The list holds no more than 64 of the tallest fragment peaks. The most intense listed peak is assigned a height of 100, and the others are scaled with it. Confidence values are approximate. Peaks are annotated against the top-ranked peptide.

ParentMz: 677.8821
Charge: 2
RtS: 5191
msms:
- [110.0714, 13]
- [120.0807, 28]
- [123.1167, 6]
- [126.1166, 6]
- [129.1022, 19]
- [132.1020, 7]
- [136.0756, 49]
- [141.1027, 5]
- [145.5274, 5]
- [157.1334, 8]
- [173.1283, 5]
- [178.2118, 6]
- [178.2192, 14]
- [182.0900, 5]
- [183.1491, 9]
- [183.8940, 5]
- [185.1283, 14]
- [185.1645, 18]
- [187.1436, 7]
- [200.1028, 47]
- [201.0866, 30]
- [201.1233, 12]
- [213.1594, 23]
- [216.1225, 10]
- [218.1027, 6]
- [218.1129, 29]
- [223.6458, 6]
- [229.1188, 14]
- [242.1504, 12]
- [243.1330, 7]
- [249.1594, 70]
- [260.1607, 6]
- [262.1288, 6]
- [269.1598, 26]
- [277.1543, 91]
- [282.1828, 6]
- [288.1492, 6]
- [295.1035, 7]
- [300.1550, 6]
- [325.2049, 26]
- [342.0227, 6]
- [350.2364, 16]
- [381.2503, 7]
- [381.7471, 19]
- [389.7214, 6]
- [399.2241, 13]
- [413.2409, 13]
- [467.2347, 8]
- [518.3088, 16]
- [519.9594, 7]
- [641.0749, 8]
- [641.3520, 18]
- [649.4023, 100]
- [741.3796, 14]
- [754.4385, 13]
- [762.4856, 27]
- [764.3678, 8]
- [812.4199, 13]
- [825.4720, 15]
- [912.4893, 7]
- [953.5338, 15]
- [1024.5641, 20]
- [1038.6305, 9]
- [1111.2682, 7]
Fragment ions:
m/z 218.1129: y2+ +QA
m/z 213.1594: b2+ +VL
m/z 399.2241: b4+ +AD
m/z 641.3520: b6+ +IE
m/z 754.4385: b7+ +L
m/z 825.4720: b8+ +A
m/z 953.5338: b9+ +Q
m/z 1024.5641: b10+ +A
m/z 200.1028: y2-H2O+
m/z 201.0866: y2-NH3+
m/z 185.1645: a2+
Assignment: VLADIELAQALQA (very strong, 99%)
Molecular formula: C60H103N15O20; Theoretical neutral mass: 1353.7504 Da; Mass error: -0.5 ppm; From protein: Protein mono-ADP-ribosyltransferase PARP3 (PARP3, Q9Y6F1)

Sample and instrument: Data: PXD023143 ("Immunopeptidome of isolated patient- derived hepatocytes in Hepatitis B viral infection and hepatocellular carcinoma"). The sample originates from Homo sapiens. Experimental condition: extract: HLA-I bound peptides (immunoprecipitation). Digestion enzyme: none used. Fragmentation: HCD; instrument: Orbitrap Fusion Lumos.